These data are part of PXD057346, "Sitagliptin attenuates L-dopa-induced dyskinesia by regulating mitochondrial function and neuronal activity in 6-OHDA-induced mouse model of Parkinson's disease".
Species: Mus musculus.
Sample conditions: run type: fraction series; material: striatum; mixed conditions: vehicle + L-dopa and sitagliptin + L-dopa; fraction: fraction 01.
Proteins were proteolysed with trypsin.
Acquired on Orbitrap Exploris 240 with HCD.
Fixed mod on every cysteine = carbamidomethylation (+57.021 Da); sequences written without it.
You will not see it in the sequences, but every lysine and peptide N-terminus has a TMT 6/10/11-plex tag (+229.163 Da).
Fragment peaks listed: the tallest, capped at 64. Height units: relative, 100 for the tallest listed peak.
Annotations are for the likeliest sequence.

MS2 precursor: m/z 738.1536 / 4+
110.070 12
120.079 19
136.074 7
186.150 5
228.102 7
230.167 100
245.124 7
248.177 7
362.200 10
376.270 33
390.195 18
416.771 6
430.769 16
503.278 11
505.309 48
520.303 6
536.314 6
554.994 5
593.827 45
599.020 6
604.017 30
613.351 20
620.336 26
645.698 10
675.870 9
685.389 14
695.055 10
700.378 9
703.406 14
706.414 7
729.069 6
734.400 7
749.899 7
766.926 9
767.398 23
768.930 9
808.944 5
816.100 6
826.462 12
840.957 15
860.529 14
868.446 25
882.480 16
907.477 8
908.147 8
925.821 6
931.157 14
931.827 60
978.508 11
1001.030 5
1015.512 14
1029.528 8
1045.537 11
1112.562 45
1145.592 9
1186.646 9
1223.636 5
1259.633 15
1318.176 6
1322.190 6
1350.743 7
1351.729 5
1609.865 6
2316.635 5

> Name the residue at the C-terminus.
Lysine, symbol K.

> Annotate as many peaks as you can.
y1+ +K at 376.270, y2+ +E at 505.309, y3+ +D at 620.336, y4+ +F at 767.398, y5+ +T at 868.446, y6+ +F at 1015.512, y7+ +P at 1112.562, y8+ +F at 1259.633, y9++ +K at 808.944, y10++ +F at 882.480, y13++ +PND at 1045.537, b1+ +C at 390.195, b2+ +I at 503.278, b3+ +K at 860.529, b3++ at 430.769, b5++ +PN at 536.314, b6+ +D at 1186.646, b6++ at 593.827, b9+++ +FKF at 613.351, b10+++ +P at 645.698, a1+ at 362.200, internal FP at 245.124, internal PNDFKF at 978.508, immonium F at 120.079, cleaved tag at 230.167

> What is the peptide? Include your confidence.
CIKPNDFKFPFTFDEK, 0.99